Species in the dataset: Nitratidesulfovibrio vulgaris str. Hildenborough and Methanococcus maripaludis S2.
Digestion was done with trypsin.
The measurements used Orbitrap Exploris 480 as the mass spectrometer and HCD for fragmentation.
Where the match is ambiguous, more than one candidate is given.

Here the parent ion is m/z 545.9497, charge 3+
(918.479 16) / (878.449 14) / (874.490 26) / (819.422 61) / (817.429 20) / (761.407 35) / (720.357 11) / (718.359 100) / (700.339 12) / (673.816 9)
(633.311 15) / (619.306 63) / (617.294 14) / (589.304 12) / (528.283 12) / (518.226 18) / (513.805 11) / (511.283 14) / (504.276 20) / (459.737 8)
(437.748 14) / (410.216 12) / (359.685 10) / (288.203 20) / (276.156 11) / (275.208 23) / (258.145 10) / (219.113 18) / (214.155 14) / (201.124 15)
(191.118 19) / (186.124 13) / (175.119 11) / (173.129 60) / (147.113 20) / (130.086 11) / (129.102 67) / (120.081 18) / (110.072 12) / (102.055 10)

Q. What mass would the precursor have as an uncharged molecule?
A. Neutral mass: 1634.827 Da; formula: (m/z − 1.00728) × 3.

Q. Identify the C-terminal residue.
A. Lysine [K].

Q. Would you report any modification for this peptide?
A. No modification to report.

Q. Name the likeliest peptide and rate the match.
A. SIKEMEVTVDNDKK
Reliability: 99%

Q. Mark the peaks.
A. y1 147.113, y2 275.208, y4 504.276, y5 619.306, y6^2 359.685, y7 819.422, y7^2 410.216, y8 918.479, y12^2 718.359, b2 201.124, b5 589.304, b8^2 459.737, y1-18 129.102, y1-17 130.086, b6-18 700.339, a2 173.129, internal-KE 258.145, internal-KEME 518.226, immonium E 102.055

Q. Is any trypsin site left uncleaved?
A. 2 in total, after K3 and K13.

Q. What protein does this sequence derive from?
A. Chromosome partition protein Smc (smc1, Q6LXF4, Methanococcus maripaludis), residues 315 to 328.

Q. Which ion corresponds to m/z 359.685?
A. The ion observed at m/z 359.685 is y6^2. It represents the last 6 residues (VDNDKK), charge 2+.